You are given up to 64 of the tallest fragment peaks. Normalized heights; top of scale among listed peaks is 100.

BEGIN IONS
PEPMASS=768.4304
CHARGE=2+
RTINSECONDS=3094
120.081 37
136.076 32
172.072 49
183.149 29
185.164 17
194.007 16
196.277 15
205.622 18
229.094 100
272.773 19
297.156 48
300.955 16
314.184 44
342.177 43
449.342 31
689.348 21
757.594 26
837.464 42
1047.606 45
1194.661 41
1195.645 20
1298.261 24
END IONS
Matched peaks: b2 229.094, b1 172.072, y9 1047.606, a3 314.184, b3 342.177, y7 837.464, y10 1194.661, Imm-F 120.081, Imm-Y 136.076, int PITYVD 689.348
Peptide: (carb)-QGIFPITYVDVIK (40%)
Neutral mass: 1534.846 Da

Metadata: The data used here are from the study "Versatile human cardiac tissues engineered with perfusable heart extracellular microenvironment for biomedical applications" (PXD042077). The sample was obtained from Sus scrofa domesticus. Decellularized porcine heart extracellular matrix (HEM) hydrogel, used as a scaffold for engineered human cardiac tissues, was profiled by bottom-up proteomics. The design tests reproducibility across production batches from one donor (A#1–A#3) and across different donor hearts (A, B, C). The sample: material: decellularized heart extracellular matrix hydrogel. Digested with trypsin. Fragmentation: HCD; instrument: Q Exactive HF.